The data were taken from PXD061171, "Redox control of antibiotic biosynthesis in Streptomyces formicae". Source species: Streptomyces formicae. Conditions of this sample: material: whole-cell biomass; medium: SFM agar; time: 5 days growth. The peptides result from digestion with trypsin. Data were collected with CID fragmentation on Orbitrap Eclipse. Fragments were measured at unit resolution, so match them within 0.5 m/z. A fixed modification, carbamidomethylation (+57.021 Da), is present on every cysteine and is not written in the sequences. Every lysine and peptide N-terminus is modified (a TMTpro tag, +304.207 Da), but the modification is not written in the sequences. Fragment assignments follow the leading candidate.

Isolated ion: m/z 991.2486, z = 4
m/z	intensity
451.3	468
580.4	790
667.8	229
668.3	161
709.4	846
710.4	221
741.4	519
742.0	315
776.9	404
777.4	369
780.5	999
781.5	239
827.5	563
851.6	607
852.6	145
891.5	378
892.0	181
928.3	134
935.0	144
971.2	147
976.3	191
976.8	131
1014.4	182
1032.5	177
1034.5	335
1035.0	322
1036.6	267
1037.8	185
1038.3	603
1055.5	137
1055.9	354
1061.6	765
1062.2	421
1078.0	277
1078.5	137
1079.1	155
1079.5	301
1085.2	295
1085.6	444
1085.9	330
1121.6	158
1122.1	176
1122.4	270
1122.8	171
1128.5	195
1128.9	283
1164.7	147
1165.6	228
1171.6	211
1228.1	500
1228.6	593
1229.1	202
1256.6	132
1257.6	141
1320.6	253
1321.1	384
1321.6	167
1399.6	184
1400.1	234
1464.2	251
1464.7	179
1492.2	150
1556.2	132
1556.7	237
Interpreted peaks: y1 = 451.3; y2 = 580.4; b12++ = 667.8; y3 = 709.4; y3 isotope = 710.4; b13++ = 741.4; b14++ = 776.9; y4 = 780.5; y4 isotope = 781.5; b15++ = 827.5; y5 = 851.6; y5 isotope = 852.6; b17++ = 891.5; b18++ = 935.0; b8 = 1032.5; b20++ = 1034.5; y8 = 1036.6; y8 isotope = 1037.8; b21++ = 1078.0; b22++ = 1121.6; y10 = 1164.7; b25++ = 1228.6; b26++ = 1256.6; b28++ = 1321.1; b30++ = 1400.1; b32++ = 1464.2; b33++ = 1492.2; b35++ = 1556.7
Best candidate: RAAGDSLGSGSAFATGASQASSGGVGGASAGAGGAAAEEK
Chance of being right: 99%
Chemical formula: C150[13C]14H267N47[15N]4O62; Calculated mass: 3960.9659 Da; Precursor mass error: -0.1 ppm; Explained intensity: 52%; Backbone bonds with an ion: 21 of 39; Protein match: VanW family protein (KY5_5233, A0A291QEW3); Observed mass: 3960.965 Da; Stretches of unproven order: R1-G8, S9-A12, G16-A17, Q19-A20, G23-V25, G27-A28, S29-A30, G31-A32, G34-A35